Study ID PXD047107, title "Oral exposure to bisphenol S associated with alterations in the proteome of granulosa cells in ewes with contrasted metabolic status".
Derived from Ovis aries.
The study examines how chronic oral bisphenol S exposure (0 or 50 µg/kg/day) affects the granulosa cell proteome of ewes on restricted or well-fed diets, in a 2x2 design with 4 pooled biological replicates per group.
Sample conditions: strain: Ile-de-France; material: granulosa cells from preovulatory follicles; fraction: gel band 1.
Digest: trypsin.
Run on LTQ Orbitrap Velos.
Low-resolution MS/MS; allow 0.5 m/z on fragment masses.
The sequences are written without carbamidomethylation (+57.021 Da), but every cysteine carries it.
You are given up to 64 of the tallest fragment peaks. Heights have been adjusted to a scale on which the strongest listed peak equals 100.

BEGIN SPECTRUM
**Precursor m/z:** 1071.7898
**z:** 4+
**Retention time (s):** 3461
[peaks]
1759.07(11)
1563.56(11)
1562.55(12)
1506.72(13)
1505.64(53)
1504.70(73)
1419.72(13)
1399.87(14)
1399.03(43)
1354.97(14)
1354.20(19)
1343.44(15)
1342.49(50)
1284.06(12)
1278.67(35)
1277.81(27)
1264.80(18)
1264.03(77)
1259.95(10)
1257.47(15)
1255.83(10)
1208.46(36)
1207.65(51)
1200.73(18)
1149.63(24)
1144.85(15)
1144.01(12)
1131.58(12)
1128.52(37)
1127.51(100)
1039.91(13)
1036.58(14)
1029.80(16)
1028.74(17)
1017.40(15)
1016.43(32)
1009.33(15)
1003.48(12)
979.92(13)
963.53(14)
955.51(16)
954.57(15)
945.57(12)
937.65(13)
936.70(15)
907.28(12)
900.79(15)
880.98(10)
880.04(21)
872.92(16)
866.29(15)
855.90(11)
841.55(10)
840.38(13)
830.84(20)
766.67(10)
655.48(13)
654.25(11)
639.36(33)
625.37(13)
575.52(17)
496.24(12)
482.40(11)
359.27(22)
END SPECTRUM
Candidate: KPPDADGCLHADPDLGVLCPTGCQLQDTLVKQERPVRK
Match probability: 0.90
Alternative assignments: none in contention
Calculated monoisotopic mass: 4283.1249 Da
Matched intensity: 30%
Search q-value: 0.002
Measured neutral mass: 4283.130 Da
Order not shown by the fragments: K1-L9, H10-D12, P13-V17, P20-G22, C23-E33, R34-K38
What each peak is: 1127.51 = y_19++, 1264.03 = y_21++, 1504.70 = y_26++, 639.36 = b_12++, 1016.43 = b_19++, 880.04 = b_17++, 936.70 = b_18++, 954.57 = b_9, 655.48 = y_5, 1003.48 = y_26+++, 1144.01 = b_22++, 482.40 = y_4-NH3